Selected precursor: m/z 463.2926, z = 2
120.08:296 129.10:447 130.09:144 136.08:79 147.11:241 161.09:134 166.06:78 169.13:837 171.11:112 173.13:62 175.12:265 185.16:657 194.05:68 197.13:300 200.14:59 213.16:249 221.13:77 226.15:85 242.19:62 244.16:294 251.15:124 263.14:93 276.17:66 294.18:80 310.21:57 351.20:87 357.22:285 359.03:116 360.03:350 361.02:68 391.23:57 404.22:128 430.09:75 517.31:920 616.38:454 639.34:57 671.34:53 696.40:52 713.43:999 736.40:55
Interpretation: VIPVLQTR
Conf.: 99%
Modified residues: none
Chemical formula: C42H76N12O11
Mass error: -5.4 ppm
Cleavages seen: 6 of 7
Taxon: Mus musculus
Precursor neutral mass: 924.571 Da
Order not shown by the fragments: V1-I2
Assignments:
169.13,internal-PV-CO
175.12,y(1)
185.16,a(2)
197.13,internal-PV
213.16,b(2)
276.17,y(2)
310.21,b(3)
357.22,y(6)++
404.22,y(3)
517.31,y(4)
616.38,y(5)
696.40,y(6)-NH3
713.43,y(6)

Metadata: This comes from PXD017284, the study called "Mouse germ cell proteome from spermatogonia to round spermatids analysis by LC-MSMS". Material from Mus musculus was analysed. Conditions of this sample: material: male germ cells; fraction: fraction 5. The digestion used trypsin. Instrument used: Q Exactive HF. Fragmentation used: HCD.